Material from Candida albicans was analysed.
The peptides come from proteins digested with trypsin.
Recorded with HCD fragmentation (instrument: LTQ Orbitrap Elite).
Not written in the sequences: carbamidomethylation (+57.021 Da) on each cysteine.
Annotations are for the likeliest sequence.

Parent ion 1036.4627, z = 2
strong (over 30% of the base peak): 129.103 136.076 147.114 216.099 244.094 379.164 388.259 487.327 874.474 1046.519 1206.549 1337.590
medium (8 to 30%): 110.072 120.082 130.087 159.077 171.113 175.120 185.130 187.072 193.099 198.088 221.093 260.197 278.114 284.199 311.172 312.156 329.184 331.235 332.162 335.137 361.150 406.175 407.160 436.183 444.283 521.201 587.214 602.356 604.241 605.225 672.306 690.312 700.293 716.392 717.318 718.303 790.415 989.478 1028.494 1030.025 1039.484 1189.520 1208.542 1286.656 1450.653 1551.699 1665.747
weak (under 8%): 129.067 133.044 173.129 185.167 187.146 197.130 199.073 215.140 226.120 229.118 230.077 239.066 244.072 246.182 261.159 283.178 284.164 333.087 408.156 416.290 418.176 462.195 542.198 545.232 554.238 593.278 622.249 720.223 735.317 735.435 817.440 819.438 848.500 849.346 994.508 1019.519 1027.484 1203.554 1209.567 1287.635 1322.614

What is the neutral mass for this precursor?
Computed: 2070.911 Da. Method: (m/z − 1.00728) × 2.

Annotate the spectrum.
- y1, 147.11
- y2, 260.20
- y3, 331.24
- y4, 388.26
- y5, 487.33
- y6, 602.36
- y7, 716.39
- y8, 817.44
- y9, 874.47
- y10, 989.48
- y11, 1046.52
- y12, 1206.55
- y13, 1337.59
- y14, 1450.65
- y15, 1551.70
- y16, 1665.75
- b2, 187.07
- b3, 244.09
- b4, 407.16
- b5, 521.20
- b6, 622.25
- b7, 735.32
- y1-H2O, 129.10
- y1-NH3, 130.09
- y11-H2O, 1028.49
- y12-NH3, 1189.52
- b6-H2O, 604.24
- b6-NH3, 605.23
- b7-H2O, 717.32
- b7-NH3, 718.30
- b8-NH3, 849.35
- a2, 159.08
- a3, 216.10
- a4, 379.16
- int. AG, 129.07
- int. AL, 185.13
- int. TL-CO, 187.15
- int. GY-CO, 193.10
- int. TL-H2O, 197.13
- int. TL, 215.14
- int. GY, 221.09
- int. ND, 230.08
- int. YN, 278.11
- int. NTL-H2O, 311.17
- int. NTL, 329.18
- int. CGD, 333.09
- int. GYN, 335.14
- int. AGYN, 406.18
- int. GYNT, 436.18
- imm C(cam), 133.04
- imm Y, 136.08

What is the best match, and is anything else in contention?
DAGYNTLMCGDGTNDVGALK 0.99